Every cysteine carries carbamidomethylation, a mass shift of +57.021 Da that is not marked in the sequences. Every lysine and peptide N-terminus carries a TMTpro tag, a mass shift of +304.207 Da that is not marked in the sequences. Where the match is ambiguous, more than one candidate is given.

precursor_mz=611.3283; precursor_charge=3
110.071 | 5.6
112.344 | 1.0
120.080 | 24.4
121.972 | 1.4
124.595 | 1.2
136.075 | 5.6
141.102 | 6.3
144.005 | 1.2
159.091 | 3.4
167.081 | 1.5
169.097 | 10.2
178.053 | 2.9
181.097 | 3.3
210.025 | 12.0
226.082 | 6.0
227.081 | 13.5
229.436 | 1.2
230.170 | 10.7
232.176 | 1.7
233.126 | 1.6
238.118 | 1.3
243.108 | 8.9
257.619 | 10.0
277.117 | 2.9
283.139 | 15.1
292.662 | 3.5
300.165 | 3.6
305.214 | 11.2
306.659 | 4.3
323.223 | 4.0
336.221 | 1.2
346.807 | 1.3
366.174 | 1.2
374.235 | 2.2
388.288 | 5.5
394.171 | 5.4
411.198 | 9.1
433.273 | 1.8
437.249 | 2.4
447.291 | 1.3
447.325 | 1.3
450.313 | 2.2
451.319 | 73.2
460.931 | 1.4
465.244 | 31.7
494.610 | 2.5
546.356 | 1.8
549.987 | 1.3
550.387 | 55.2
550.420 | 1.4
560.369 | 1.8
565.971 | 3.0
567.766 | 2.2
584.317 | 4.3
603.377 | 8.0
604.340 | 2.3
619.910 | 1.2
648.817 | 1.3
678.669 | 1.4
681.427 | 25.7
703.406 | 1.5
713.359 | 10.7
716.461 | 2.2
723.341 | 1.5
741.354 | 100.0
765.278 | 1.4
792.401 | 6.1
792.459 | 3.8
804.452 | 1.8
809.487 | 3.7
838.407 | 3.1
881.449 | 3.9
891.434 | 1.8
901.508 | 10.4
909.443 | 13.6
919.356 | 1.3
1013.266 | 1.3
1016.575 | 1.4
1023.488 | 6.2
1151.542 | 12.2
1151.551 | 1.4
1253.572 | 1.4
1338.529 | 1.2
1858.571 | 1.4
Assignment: CFEPANQMVK (high, 99%)
Calculated mass: 1830.9618 Da | Explained intensity: 69% | Backbone bonds with an ion: 8 of 9 | Precursor neutral mass: 1830.963 Da | Termini: one end was not made by the enzyme
Peaks accounted for:
120.080  imm F
141.102  internal-PA-CO
169.097  internal-PA
243.108  internal-NQ
277.117  internal-FE
283.139  internal-PAN
305.214  whole tag
411.198  internal-PANQ
437.249  a1
451.319  y1
465.244  b1
550.387  y2
584.317  a2
681.427  y3
713.359  a3
723.341  b3-H2O
741.354  b3
792.459  y4-NH3
809.487  y4
838.407  b4
881.449  a5
891.434  b5-H2O
909.443  b5
1023.488  b6
1151.551  b7

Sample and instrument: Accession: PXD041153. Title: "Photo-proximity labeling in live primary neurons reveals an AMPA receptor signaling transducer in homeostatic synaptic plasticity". Sample organism: Rattus norvegicus. The sample: material: primary neurons. The proteins had been digested by trypsin. The data come from Orbitrap Exploris 480. Fragment m/z values are singly charged equivalents where a charge could be assigned, and as recorded otherwise.